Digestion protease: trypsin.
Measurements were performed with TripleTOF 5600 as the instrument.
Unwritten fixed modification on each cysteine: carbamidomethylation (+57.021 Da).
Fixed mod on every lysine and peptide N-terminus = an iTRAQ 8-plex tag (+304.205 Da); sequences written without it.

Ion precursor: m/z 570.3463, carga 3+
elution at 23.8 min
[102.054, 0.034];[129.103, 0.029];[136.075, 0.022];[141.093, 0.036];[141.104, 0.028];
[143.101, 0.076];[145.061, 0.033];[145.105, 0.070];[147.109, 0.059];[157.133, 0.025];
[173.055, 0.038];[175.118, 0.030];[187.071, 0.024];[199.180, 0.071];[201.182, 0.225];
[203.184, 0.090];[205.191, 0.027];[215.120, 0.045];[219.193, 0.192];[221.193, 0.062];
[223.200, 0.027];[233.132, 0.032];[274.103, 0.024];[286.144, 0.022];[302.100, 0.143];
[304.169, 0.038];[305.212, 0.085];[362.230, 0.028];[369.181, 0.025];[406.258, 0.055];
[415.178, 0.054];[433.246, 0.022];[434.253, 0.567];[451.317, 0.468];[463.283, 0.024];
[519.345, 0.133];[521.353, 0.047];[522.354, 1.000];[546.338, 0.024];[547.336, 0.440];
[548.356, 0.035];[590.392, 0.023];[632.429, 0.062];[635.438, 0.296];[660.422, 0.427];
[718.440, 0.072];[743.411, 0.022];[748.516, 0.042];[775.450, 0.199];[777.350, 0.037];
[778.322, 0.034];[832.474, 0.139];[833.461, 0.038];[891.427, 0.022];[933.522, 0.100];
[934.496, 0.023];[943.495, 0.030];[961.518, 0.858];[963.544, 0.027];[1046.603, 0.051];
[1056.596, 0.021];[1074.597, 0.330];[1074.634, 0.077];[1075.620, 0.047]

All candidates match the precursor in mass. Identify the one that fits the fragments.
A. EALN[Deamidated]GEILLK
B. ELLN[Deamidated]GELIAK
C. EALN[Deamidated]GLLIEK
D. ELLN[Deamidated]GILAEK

Answer: B (ELLN[Deamidated]GELIAK). How many b and y ions does each candidate match? 3 for A, 11 for B, 3 for C and 6 for D.

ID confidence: firm
Ions assigned: 522.35 is y2; 961.52 is b6; 434.25 is b1; 451.32 is y1; 547.34 is b2; 660.42 is b3; 1074.60 is b7; 635.44 is y3; 775.45 is b4; 302.10 is internal N[Deamidated]GE; 832.47 is b5; 519.35 is a2; 933.52 is a6; 305.21 is whole tag; 632.43 is a3; 406.26 is a1; 415.18 is internal LN[Deamidated]GE; 1046.60 is a7; 748.52 is y4; 173.06 is internal N[Deamidated]G; 102.05 is immonium E; 145.06 is internal N[Deamidated]G-CO; 943.50 is b6-H2O; 187.07 is internal GE; 1056.60 is b7-H2O